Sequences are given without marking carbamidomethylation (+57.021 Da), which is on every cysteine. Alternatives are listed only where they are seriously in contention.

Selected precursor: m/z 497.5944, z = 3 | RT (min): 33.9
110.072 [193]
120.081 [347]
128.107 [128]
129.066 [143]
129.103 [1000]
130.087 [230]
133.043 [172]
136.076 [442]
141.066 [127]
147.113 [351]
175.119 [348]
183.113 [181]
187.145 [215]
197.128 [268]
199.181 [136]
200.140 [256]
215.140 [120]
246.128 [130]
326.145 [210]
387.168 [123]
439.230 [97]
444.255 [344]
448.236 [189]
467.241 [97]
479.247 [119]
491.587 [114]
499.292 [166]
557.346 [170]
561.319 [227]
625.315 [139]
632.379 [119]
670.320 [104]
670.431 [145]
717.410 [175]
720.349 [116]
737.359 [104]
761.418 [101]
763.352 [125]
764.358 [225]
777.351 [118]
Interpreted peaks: {"147.113": "y1", "761.418": "y6", "625.315": "y10 2+", "129.103": "y1-H2O", "130.087": "y1-NH3", "491.587": "precursor-H2O 3+", "133.043": "immonium C(cam)"}
Proposed peptide: QICSQLSERLEK (very likely)
Chemical formula: C61H107N19O22S | Matched intensity: 26% | Backbone bonds with an ion: 3 of 11 | Order taken from the database: Q1-I2, C3-L6, S7-E11

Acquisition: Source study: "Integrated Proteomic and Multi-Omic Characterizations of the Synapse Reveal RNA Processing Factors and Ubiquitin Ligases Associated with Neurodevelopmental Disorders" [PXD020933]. The study covers Homo sapiens and Mus musculus. The sample: strain: hiPSC-derived induced neurons; material: induced neurons; time: 3 weeks; extract: postsynaptic density fraction. Digested with trypsin. The instrument in this experiment was Q Exactive; ions were fragmented by HCD.